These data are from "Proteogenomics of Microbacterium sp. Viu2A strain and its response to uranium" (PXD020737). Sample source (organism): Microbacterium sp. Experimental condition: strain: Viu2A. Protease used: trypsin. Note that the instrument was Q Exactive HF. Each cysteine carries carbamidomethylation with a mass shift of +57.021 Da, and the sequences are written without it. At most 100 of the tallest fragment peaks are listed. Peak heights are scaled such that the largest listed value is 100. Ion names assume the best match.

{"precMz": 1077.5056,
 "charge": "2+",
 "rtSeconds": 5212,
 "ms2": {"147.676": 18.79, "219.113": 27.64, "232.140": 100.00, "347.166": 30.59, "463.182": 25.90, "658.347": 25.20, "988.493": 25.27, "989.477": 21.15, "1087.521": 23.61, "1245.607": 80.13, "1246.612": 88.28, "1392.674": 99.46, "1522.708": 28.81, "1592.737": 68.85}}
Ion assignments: 219.113 b2; 232.140 y2; 347.166 y3; 463.182 b4; 658.347 y6; 1087.521 y10; 1245.607 y12; 1246.612 y12 iso1; 1392.674 y13; 1592.737 y15
Putative peptide: FAEDVAEFGTVESNPTIDGR (prob. 90%)
Modified residues: none; Molecular formula: C93H140N24O35; Calculated mass: 2152.9913 Da; Matched intensity: 86%; Cleavages seen: 9 of 19; Observed mass: 2152.997 Da; Residues whose order the peaks leave open: F1-A2, E3-D4, A6-E7, G9-T10, V11-N14, P15-I17, G19-R20